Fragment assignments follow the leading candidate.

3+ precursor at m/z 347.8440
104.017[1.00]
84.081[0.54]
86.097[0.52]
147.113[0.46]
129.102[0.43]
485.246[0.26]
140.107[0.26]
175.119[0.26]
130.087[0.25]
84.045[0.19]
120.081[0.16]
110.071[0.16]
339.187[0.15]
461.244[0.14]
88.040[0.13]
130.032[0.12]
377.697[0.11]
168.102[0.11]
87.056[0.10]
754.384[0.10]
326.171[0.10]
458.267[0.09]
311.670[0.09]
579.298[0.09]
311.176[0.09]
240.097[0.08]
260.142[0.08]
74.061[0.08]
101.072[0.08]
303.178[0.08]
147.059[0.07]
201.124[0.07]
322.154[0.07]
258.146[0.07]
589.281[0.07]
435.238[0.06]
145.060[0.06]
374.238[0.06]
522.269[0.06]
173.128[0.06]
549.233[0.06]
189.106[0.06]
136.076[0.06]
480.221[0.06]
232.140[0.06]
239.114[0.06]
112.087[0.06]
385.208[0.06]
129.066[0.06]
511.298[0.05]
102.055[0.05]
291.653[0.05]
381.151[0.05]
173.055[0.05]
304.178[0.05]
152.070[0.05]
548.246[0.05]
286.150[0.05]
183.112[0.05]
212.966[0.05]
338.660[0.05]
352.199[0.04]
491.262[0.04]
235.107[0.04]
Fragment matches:
74.061  y1²⁺
84.081  immonium K-NH3
120.081  immonium F
129.102  y1-H2O
130.087  y1-NH3
147.113  y1
339.187  y7-H2O²⁺
Suggested sequence: SSATGSVFTGK (60%)

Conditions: Material from Bos taurus was analysed. Recorded for this sample: strain: German Holstein; material: kidney cortex and medulla; medium: total mixed ration, 15% crude protein. The digestion used trypsin. Mass spectrometer: Q Exactive HF.